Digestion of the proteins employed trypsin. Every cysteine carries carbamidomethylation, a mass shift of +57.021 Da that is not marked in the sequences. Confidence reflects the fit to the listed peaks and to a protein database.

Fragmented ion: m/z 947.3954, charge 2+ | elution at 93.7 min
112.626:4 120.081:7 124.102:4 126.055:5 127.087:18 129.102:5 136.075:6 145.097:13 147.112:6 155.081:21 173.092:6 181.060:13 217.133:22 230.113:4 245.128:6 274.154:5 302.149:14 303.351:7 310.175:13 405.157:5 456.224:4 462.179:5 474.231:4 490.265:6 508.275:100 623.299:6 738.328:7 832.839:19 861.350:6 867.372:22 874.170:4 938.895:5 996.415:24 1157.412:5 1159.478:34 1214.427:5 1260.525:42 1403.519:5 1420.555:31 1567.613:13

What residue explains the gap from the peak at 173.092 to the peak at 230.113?
It works out to 57.021, which fits glycine (G) (residue mass 57.021).

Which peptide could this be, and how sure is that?
1) TAGPFCTYEEDDPTYK	0.99

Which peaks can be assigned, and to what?
y1: 147.112
y2: 310.175
y4: 508.275
y5: 623.299
y6: 738.328
y7: 867.372
y8: 996.415
y9: 1159.478
y10: 1260.525
y11: 1420.555
y12: 1567.613
y13++: 832.839
y14++: 861.350
b2: 173.092
b3: 230.113
b5: 474.231
y1-H2O: 129.102
y4-H2O: 490.265
y11-NH3: 1403.519
b2-H2O: 155.081
b5-H2O: 456.224
a2: 145.097
int(PF-CO): 217.133
int(PF): 245.128
int(GPF): 302.149
int(PFC): 405.157
int(GPFC): 462.179
imm. F: 120.081
imm. Y: 136.075

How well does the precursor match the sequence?
Using the theoretical m/z of 947.3960, one obtains an error of -0.6 ppm.